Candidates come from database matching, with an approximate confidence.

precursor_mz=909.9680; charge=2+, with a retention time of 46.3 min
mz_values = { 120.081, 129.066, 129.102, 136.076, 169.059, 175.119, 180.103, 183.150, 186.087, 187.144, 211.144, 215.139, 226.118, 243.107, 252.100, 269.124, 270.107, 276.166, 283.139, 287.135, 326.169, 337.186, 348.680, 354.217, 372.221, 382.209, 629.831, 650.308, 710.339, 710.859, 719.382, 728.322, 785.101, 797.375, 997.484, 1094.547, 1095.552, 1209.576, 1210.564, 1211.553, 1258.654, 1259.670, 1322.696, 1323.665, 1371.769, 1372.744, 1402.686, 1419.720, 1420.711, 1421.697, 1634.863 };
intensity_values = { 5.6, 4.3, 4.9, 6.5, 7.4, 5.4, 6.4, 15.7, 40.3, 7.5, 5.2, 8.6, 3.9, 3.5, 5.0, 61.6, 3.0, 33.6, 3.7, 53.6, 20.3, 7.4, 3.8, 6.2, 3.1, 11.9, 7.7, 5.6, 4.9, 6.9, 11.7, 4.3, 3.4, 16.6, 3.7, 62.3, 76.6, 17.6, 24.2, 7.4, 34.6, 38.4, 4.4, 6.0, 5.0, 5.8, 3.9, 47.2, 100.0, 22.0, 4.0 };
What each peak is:
y1 +R	175.119
y2 +T	276.166
y6	650.308
y7 +F	797.375
y9 +TV	997.484
y10 +P	1094.547
y11 +D	1209.576
y13 +PI	1419.720
b2 +GQ	186.087
b3 +T	287.135
y13-NH3	1402.686
b2-NH3	169.059
b3-H2O	269.124
b3-NH3	270.107
b4-H2O	382.209
int(LP-CO)	183.150
int(TL-CO)	187.144
int(LP)	211.144
int(TL)	215.139
int(PID)	326.169
imm. F	120.081
y10+i	1095.552
Likeliest peptide: GQTLPIDPTVFATSDTR, very high, 99%
Mods: none
Calculated mass: 1817.9159 Da
Precursor error: +3.0 ppm
Backbone bonds with an ion: 10 of 16
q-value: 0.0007
Protein: Aspartic ase 2 isoform X2 (OLEA9_A105161, A0A8S0V9X8)
Protein's organism: Olea europaea
Precursor neutral mass: 1817.921 Da

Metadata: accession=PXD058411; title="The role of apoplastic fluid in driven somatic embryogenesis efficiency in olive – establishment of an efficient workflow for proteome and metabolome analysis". The sample analysed here came from Olea europaea subsp. europaea. The sample: strain: cultivar Galega vulgar, embryogenic line; material: conditioned culture medium (secretome). The proteins were cleaved with trypsin. Spectra were acquired on Orbitrap Exploris 240.